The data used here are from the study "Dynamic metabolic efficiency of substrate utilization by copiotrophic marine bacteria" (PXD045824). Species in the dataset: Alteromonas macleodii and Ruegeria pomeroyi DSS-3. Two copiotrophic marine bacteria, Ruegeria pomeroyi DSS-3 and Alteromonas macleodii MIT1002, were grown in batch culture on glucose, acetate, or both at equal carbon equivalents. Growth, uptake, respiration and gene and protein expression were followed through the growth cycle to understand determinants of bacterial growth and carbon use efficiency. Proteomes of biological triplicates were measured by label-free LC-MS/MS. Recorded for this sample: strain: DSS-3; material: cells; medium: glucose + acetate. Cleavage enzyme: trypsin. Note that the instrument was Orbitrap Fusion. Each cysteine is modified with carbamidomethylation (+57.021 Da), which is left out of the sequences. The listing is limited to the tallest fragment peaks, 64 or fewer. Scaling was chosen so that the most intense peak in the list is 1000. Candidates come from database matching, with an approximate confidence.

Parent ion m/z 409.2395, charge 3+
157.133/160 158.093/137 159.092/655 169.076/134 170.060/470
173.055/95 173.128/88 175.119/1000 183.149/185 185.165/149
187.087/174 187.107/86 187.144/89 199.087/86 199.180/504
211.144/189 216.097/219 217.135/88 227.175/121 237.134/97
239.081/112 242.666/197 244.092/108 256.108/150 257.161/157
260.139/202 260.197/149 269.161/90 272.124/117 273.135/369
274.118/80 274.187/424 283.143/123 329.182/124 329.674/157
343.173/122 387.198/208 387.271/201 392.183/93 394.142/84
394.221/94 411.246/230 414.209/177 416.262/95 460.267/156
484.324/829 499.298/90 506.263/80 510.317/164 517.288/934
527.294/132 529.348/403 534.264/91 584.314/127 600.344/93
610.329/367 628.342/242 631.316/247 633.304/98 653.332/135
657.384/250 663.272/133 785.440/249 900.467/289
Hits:
  LIVDGAFVHVR (almost certain, 99%)
Formula: C57H92N16O14 | Calculated monoisotopic mass: 1224.6979 Da | Precursor mass error: -1.0 ppm | Matched intensity: 28% | Bonds covered: 8 of 10 | Protein match: Efflux transporter, RND family, MFP subunit (SPO1398, Q5LTL6) | Residues: 322-332 | Precursor neutral mass: 1224.697 Da | Order not shown by the fragments: G5-A6
What each peak is: y1 at 175.12 | a2 at 199.18 | y2 at 274.19 | y8 at 900.47 | y5 at 657.38 | y7 at 785.44 | y3 at 411.25 | y4 at 510.32 | y2-17 at 257.16 | y1-17 at 158.09 | b2 at 227.18 | internal VDG at 272.12 | internal DGA at 244.09 | y3-17 at 394.22
Likely also present: ARDAITLPLVR (3+, m/z 408.92): b3 at 343.17 | y3 at 387.27 | b4 at 414.21 | y4 at 484.32 | b5 at 527.29 | b6 at 628.34